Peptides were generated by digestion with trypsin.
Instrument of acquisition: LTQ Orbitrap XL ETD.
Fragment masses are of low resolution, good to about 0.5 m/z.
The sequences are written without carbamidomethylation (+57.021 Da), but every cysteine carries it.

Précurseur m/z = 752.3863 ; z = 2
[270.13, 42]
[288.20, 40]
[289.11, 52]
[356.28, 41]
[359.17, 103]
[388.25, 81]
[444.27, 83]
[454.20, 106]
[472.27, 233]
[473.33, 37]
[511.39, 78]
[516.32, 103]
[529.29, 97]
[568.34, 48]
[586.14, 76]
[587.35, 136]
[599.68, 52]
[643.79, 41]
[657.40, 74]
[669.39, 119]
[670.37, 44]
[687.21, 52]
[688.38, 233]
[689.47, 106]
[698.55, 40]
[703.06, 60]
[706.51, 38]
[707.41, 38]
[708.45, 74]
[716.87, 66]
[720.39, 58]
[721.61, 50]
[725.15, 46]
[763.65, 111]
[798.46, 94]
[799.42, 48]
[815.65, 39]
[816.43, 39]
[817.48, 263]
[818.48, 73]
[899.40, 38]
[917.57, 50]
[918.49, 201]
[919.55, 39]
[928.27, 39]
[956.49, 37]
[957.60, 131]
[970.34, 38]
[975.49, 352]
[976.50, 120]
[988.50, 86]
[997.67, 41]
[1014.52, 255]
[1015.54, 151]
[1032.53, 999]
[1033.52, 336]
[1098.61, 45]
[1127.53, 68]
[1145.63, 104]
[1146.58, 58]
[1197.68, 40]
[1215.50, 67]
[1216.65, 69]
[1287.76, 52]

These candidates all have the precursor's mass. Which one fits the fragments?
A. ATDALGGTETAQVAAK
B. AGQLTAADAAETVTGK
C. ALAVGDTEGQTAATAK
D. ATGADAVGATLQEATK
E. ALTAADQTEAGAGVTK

A.

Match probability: 0.99
Explained peaks:
289.11: y3
388.25: y4
516.32: y5
587.35: y6
688.38: y7
817.48: y8
918.49: y9
975.49: y10
1032.53: y11
1145.63: y12
1216.65: y13
716.87: y15 2+
288.20: b3
359.17: b4
472.27: b5
529.29: b6
586.14: b7
687.21: b8
917.57: b10
988.50: b11
1215.50: b13
957.60: y10-H2O
1014.52: y11-H2O
1127.53: y12-H2O
270.13: b3-H2O
454.20: b5-H2O
511.39: b6-H2O
568.34: b7-H2O
669.39: b8-H2O
798.46: b9-H2O
899.40: b10-H2O
1098.61: b12-H2O
1197.68: b13-H2O
444.27: a5
473.33: b5 M+1
689.47: y7 M+1
818.48: y8 M+1
919.55: y9 M+1
976.50: y10 M+1
1033.52: y11 M+1
1146.58: y12 M+1